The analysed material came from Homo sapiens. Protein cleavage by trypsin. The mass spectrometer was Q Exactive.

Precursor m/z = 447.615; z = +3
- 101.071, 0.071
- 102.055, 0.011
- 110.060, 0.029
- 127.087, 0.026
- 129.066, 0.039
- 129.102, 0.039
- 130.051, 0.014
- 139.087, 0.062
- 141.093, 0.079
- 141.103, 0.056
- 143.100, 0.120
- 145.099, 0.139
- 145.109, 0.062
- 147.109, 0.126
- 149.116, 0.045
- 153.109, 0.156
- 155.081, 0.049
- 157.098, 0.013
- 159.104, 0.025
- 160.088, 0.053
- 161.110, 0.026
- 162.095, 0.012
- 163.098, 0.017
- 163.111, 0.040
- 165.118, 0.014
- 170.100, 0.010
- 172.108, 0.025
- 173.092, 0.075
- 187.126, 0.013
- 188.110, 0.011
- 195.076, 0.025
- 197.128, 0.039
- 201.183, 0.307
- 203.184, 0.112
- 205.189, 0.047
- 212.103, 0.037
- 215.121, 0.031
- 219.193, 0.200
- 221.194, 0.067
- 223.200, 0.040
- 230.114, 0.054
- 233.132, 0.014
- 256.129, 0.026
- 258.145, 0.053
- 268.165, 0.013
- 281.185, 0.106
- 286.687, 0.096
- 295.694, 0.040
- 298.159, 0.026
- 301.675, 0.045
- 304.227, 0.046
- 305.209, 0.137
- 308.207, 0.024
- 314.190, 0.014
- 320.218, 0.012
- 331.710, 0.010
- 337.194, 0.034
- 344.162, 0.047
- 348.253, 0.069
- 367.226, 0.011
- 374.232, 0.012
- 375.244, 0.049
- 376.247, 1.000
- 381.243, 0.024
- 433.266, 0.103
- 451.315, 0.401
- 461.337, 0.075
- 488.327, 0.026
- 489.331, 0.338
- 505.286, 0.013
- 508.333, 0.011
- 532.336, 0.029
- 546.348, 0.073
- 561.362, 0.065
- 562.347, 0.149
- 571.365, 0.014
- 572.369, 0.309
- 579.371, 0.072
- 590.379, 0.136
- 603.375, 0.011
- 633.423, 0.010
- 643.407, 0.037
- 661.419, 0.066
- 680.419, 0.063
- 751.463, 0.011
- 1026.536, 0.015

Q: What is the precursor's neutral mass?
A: Taking the proton mass 1.00728 off the m/z and then multiplying by 3 gives 1339.823 Da.

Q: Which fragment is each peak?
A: y1 +K(+304.21) at 451.315, y3 +GA at 579.371, y4 +T at 680.419, y5 +A at 751.463, b2 +(+304.21)-LA at 489.331, b3 +T at 590.379, b4 +A at 661.419, y3-H2O at 561.362, y3-NH3 at 562.347, y4-H2O 2+ at 331.710, y5-H2O 2+ at 367.226, b3-H2O at 572.369, b4-H2O at 643.407, a2 at 461.337, a4 at 633.423, int. ATG-H2O at 212.103, int. ATG at 230.114, tag ion at 305.209

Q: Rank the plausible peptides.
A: (+304.21)-LATATGAK(+304.21) - good, 95%

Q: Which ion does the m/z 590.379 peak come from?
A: m/z 590.379, ion b3, the first 3 residues (LAT), charge 1+.